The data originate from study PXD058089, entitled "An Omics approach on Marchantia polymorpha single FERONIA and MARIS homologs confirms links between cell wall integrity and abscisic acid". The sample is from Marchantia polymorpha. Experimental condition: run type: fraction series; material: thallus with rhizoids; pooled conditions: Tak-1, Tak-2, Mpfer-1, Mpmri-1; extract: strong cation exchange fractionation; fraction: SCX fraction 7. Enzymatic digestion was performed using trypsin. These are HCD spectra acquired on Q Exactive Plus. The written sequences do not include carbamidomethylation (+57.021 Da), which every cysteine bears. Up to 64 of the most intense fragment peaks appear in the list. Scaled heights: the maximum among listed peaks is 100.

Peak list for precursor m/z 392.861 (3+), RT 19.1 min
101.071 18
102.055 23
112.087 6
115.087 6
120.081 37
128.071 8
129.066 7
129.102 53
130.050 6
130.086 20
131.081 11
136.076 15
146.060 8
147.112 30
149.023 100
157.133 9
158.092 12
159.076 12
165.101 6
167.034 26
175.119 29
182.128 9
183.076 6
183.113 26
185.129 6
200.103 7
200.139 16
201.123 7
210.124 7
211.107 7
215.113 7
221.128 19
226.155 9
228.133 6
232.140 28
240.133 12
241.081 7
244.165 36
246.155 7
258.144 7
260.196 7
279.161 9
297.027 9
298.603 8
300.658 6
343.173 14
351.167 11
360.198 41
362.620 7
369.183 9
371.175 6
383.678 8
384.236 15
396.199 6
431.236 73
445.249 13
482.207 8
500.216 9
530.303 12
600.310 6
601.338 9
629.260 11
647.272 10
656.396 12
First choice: EKMEEVAQGR (prob. 99%)
Chemical formula: C47H81N15O18S
Matched intensity: 32%
Cleavages seen: 6 of 9
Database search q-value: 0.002
Source protein: Peptidase S49 domain-containing protein (AXG93_458s1030, A0A176VXB6)
Taxon: Marchantia polymorpha
Observed mass: 1175.561 Da
Residues whose order the peaks leave open: E1-K2, M3-E5
Annotated peaks:
- 101.071: imm(Q)
- 102.055: a1
- 112.087: imm(R-17)
- 158.092: y1-17
- 175.119: y1
- 215.113: y2-17
- 232.140: y2
- 240.133: b2-18
- 258.144: b2
- 343.173: y3-17
- 360.198: y3
- 371.175: b3-18
- 431.236: y4
- 500.216: b4-18
- 530.303: y5
- 629.260: b5-18
- 647.272: b5